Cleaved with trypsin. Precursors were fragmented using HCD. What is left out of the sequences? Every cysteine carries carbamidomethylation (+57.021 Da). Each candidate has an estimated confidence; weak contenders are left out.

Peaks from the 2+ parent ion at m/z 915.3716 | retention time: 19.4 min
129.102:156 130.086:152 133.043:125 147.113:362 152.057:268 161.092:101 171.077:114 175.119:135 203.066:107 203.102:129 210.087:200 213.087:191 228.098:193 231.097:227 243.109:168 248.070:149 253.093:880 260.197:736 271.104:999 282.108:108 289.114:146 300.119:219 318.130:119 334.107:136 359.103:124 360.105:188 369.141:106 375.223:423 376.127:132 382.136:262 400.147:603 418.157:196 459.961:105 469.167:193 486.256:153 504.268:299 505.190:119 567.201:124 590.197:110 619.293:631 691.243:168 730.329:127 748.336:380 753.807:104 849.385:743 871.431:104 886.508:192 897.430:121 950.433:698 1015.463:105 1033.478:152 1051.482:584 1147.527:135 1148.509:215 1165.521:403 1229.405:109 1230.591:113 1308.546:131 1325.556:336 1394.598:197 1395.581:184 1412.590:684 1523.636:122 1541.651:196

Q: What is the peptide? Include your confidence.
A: {"(+43.01)-GSTESCNTTTEDEDLK": "99%"}

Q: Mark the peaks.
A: 271.104 [b3-H2O+], 849.385 [y7+], 260.197 [y2+], 950.433 [y8+], 1412.590 [y12+], 619.293 [y5+], 400.147 [b4-H2O+], 1051.482 [y9+], 375.223 [y3+], 1165.521 [y10+], 748.336 [y6+], 147.113 [y1+], 1325.556 [y11+], 504.268 [y4+], 231.097 [internal TE], 300.119 [internal STE-H2O], 418.157 [b4+], 213.087 [internal TE-H2O], 360.105 [internal DED], 129.102 [y1-H2O+], 486.256 [y4-H2O+], 130.086 [y1-NH3+], 1033.478 [y9-H2O+], 248.070 [internal SC], 289.114 [b3+], 376.127 [internal CNT], 203.102 [internal TT], 730.329 [y6-H2O+], 133.043 [C(cam) immonium], 318.130 [internal STE], 505.190 [b5+]

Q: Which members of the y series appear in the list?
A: y1, y2, y3, y4, y5, y6, y7, y8, y9, y10, y11 and y12.

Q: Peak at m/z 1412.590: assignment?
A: Peak at m/z 1412.590, assigned y12+: the last 12 residues (SCNTTTEDEDLK), charge 1+.